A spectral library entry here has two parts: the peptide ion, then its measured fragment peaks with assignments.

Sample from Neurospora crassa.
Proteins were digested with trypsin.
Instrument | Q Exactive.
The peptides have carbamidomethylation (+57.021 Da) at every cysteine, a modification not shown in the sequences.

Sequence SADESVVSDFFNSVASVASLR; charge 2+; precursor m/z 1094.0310
102.055	7	immonium E
120.081	30	immonium F
129.103	13	?
131.082	13	a2
159.077	31	b2
175.119	56	y1
187.072	16	int. AD
187.108	30	int. SV
199.072	13	int. ES-H2O
201.124	7	int. SL
217.082	25	int. ES
238.119	12	?
239.103	19	?
240.134	8	?
245.077	79	int. DE
256.093	16	b3-H2O
256.130	13	?
274.103	65	b3
288.204	16	y2
298.106	10	int. ADE-H2O
298.140	23	?
309.156	12	?
314.099	60	int. DES-H2O
316.114	20	int. ADE
327.166	17	?
332.109	39	int. DES
373.171	17	?
375.152	13	a4
375.236	39	y3
385.135	24	b4-H2O
403.145	31	b4
413.169	29	?
425.168	22	?
437.130	7	?
442.196	31	?
446.273	77	y4
454.155	36	?
455.150	12	?
457.195	27	?
472.168	48	b5-H2O
490.177	25	b5
526.215	16	?
543.239	17	?
544.226	13	?
545.342	23	y5
553.225	31	?
561.254	14	a6
571.239	50	b6-H2O
589.243	25	b6
632.376	53	y6
703.410	79	y7
802.481	27	y8
889.515	40	y9
1003.553	66	y10
1150.625	63	y11
1151.614	33	?
1297.692	54	y12
1412.719	27	y13
1413.682	19	?
1499.750	100	y14
1501.739	20	?
1598.832	60	y15
1599.801	36	?
1697.848	13	?
Confidence: very high

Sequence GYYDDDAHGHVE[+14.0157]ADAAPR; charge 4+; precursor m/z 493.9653
101.108	2	?
110.072	24	immonium H
112.087	2	immonium R-NH3
116.071	4	?
119.049	4	?
127.087	3	?
129.103	41	?
130.086	3	?
136.076	100	immonium Y
147.113	5	?
157.134	2	?
158.093	5	y1-NH3
165.103	2	?
167.093	2	int. HG-CO
173.129	5	?
175.119	20	y1
182.129	6	?
185.165	3	?
193.097	44	a2
195.088	4	int. HG
199.181	7	?
201.123	3	?
223.156	2	?
233.093	5	?
251.103	4	?
255.146	7	y2-NH3
258.146	3	?
272.172	4	y2
286.151	6	?
296.135	6	?
303.178	5	?
404.225	5	?
414.246	20	y4
416.262	13	?
425.206	3	?
467.262	5	?
475.775	8	?
476.272	10	?
480.255	5	?
484.781	14	?
529.272	7	y5
529.345	13	?
533.269	7	?
544.322	3	?
573.298	3	?
600.310	9	y6
645.365	3	?
658.386	7	?
662.310	7	?
710.361	2	?
741.398	4	?
743.369	10	y7
748.265	3	?
759.429	20	?
790.399	3	?
795.349	2	y15²⁺
823.427	4	?
840.458	45	?
843.442	2	?
858.469	12	?
859.462	4	?
979.491	3	y9
1036.521	7	y10
1037.505	4	?
Confidence: high